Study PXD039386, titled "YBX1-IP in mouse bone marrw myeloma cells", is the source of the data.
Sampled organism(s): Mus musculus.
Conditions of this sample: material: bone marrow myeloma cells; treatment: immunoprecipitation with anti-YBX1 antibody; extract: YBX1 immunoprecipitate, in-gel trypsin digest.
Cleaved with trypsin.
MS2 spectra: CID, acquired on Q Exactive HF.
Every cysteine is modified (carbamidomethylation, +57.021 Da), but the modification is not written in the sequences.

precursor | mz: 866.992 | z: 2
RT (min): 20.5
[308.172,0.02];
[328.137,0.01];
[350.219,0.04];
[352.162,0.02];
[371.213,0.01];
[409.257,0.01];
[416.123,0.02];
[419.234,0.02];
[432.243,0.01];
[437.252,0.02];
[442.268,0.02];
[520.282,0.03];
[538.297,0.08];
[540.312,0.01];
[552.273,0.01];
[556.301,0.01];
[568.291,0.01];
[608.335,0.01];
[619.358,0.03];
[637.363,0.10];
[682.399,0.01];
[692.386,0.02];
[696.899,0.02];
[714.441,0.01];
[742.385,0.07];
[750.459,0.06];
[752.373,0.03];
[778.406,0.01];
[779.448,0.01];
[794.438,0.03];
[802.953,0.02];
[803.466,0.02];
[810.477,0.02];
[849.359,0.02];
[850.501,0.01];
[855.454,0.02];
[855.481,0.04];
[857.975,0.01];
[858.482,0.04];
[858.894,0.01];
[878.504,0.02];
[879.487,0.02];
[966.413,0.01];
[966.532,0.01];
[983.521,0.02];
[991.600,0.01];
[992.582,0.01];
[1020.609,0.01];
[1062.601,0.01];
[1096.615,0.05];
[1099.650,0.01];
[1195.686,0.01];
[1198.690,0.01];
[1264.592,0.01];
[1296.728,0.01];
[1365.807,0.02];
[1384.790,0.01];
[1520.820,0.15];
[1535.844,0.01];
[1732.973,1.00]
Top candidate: LVHSTVIQLGNSLSHK
Posterior probability: 99%
Other contenders: nothing close
Formula: C76H129N23O23 | Calculated mass: 1731.9632 Da | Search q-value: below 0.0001 | Protein match: Cytoplasmic dynein 2 intermediate chain 1 (Dync2i1, Q8C761) | Protein positions: 781-796 | Observed mass: 1731.969 Da | Order not fixed by the main ion series: L1-V2, G10-K16
Matched peaks: b3 at 350.219, a4 at 409.257, b4-H2O at 419.234, b4 at 437.252, internal TVIQ at 442.268, b5-H2O at 520.282, b5 at 538.297, b6-H2O at 619.358, b6 at 637.363, y13^2+ at 692.386, y7 at 742.385, b7 at 750.459, y8 at 855.481, precursor-H2O^2+ at 857.975, precursor-NH3^2+ at 858.482, b8 at 878.504, y9 at 983.521, b9 at 991.600, y10 at 1096.615, y11 at 1195.686, y12 at 1296.728, y14 at 1520.820, precursor at 1732.973